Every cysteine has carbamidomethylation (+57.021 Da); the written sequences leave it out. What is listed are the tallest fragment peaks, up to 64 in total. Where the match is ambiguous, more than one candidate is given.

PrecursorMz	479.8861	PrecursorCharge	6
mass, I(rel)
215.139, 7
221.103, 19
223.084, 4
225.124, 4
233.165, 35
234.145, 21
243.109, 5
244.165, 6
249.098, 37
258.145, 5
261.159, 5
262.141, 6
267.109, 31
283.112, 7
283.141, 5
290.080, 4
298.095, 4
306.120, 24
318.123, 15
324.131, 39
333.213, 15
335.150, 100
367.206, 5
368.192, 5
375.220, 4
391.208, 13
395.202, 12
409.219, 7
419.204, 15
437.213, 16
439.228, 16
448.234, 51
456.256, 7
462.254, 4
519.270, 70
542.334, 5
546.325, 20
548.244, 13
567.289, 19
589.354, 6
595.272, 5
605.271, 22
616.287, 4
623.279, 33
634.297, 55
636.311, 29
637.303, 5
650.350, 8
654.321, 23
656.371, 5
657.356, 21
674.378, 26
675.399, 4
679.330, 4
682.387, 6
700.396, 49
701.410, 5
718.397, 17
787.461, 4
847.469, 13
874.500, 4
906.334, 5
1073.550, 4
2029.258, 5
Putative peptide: EHGLEGVSGLHFHTHCEQNADALCR
Probability: 0.90
Could also be: none
Modified residues: only the fixed ones; Elemental formula: C119H180N40O40S2; Monoisotopic mass: 2873.2722 Da; Precursor error: +0.3 ppm; Explained intensity: 54%; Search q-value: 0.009; Precursor neutral mass: 2873.273 Da
Peak labels: 243.109 is internal QN | 249.098 is b2-H2O | 258.145 is internal SGL | 267.109 is b2 | 290.080 is internal CE | 298.095 is internal HC | 306.120 is b3-H2O | 318.123 is y2-NH3 | 324.131 is b3 | 335.150 is y2 | 395.202 is internal SGLH | 409.219 is a4 | 419.204 is b4-H2O | 437.213 is b4 | 448.234 is y3 | 519.270 is y4 | 548.244 is b5-H2O | 605.271 is b6-H2O | 616.287 is y5-H2O | 623.279 is b6 | 634.297 is y5

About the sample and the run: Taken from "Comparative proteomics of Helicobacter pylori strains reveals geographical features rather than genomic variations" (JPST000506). Conditions of this sample: organism: Helicobacter pylori. Digestion protease: trypsin.